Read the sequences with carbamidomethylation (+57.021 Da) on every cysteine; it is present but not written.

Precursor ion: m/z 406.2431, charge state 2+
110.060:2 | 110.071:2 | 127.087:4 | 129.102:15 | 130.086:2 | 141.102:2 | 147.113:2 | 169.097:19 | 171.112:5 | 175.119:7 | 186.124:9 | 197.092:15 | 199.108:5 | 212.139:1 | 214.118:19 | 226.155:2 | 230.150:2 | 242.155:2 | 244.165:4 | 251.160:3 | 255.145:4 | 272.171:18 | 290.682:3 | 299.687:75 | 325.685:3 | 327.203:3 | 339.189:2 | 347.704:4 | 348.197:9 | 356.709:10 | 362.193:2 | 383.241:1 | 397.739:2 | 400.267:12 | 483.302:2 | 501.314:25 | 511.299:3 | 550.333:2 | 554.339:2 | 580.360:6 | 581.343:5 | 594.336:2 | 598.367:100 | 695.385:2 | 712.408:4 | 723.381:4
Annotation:
mz,ion
175.119,y1
272.171,y2
400.267,y3
501.314,y4
251.160,y4^2+
598.367,y5
299.687,y5^2+
712.408,y6
356.709,y6^2+
214.118,b2
255.145,y2-NH3
383.241,y3-NH3
483.302,y4-H2O
242.155,y4-H2O^2+
580.360,y5-H2O
581.343,y5-NH3
290.682,y5-H2O^2+
695.385,y6-NH3
347.704,y6-H2O^2+
348.197,y6-NH3^2+
197.092,b2-NH3
186.124,a2
171.112,int PT-CO
199.108,int PT
212.139,int TK-H2O
226.155,int KP
230.150,int TK
327.203,int PTK
Ranking: {"VNPTKPR": "99%"}
Formula: C35H62N12O10; Calculated monoisotopic mass: 810.4712 Da; Precursor mass error: +0.6 ppm; Neutral mass: 810.472 Da; Order not shown by the fragments: none

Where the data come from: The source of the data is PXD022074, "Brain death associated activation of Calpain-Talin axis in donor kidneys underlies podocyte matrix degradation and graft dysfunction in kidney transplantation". Sample from Homo sapiens. Sample details: run type: fraction series; material: kidney cortex biopsy, pooled; fraction: gel slice 23. Proteins were digested with trypsin. Recorded on Q Exactive HF.